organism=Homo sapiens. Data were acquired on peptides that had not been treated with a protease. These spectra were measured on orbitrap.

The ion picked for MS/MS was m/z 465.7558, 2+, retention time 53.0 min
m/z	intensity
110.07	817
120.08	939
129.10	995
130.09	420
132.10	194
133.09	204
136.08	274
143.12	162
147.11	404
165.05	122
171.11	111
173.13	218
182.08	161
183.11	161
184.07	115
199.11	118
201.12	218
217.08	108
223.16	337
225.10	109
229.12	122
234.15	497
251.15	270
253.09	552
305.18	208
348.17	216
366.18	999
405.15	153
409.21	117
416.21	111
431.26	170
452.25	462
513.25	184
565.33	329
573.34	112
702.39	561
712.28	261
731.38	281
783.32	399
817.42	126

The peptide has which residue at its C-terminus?
Lysine (K)

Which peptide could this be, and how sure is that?
IDHIFASK - very high, 99%

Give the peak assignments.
[(110.07, "Imm-H"), (120.08, "Imm-F"), (129.10, "y_1-H2O"), (130.09, "y_1-NH3"), (147.11, "y_1"), (201.12, "a_2"), (223.16, "int(HI-CO)"), (225.10, "int(DH-CO)"), (229.12, "b_2"), (234.15, "y_2"), (251.15, "int(HI)"), (253.09, "int(DH)"), (305.18, "y_3"), (348.17, "b_3-H2O"), (366.18, "b_3"), (409.21, "y_7(2+)"), (452.25, "y_4"), (513.25, "int(DHIF)"), (565.33, "y_5"), (702.39, "y_6"), (817.42, "y_7")]